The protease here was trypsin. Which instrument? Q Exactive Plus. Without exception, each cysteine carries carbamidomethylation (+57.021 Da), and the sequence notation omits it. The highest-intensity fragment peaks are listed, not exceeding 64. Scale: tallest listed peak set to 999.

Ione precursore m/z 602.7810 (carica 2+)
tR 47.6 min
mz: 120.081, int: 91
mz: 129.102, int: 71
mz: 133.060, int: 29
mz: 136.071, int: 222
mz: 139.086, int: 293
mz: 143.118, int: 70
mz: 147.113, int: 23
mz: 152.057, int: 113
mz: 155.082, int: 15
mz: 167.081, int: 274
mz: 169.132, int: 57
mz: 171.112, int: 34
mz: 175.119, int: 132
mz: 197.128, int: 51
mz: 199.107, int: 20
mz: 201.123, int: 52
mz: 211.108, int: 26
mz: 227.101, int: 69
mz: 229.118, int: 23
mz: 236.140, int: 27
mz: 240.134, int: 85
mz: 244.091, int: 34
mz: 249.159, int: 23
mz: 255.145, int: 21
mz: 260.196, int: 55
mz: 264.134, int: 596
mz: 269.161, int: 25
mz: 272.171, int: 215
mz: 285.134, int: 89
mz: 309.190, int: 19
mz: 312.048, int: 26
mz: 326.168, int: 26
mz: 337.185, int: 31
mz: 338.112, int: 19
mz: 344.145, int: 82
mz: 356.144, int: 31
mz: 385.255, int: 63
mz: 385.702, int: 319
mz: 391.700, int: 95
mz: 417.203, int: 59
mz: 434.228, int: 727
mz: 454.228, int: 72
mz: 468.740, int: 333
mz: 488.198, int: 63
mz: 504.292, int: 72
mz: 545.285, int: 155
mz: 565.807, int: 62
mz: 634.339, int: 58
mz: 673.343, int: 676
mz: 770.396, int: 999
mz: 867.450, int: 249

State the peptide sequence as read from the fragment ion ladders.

The precursor has m/z 602.7810 and charge 2+, which gives a neutral mass of 1203.547 Da.

y series, C-terminal residue first, counted from water plus a proton (19.018):
y1 175.119: +156.101 = R
y2 272.171: +97.052 = P
y3 385.255: +113.084 = L/I
y4 545.285: +160.030 = C(+57.02)
y5 673.343: +128.058 = Q
y6 770.396: +97.053 = P
y7 867.450: +97.054 = P
From the final y ion to the whole peptide (MH+): 337.10 = unidentified residues

b series, N-terminal residue first, counted from a proton (1.007):
b2 171.112: +170.105 = a gap that could be A + V, or G + L/I
b3 338.112: +167.000 = S(+79.97)

The steps fix <170.105>S[Phospho]PPQCLPR, where a mass stands for residues that they leave open. Read L as L or I.

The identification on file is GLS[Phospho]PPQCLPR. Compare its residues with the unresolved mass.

The gap of 170.105 is GL, calculated 170.106.
The whole peptide comes to 1203.547 Da, against 1203.547 measured.

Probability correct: 0.99
Fragment annotation: 143.118 a2, 171.112 b2, 175.119 y1, 240.134 b3-H3PO4, 255.145 y2-NH3, 272.171 y2, 337.185 b4-H3PO4, 338.112 b3, 385.255 y3, 385.702 y6++, 434.228 y7++, 468.740 y8-H3PO4++, 545.285 y4, 673.343 y5, 770.396 y6, 867.450 y7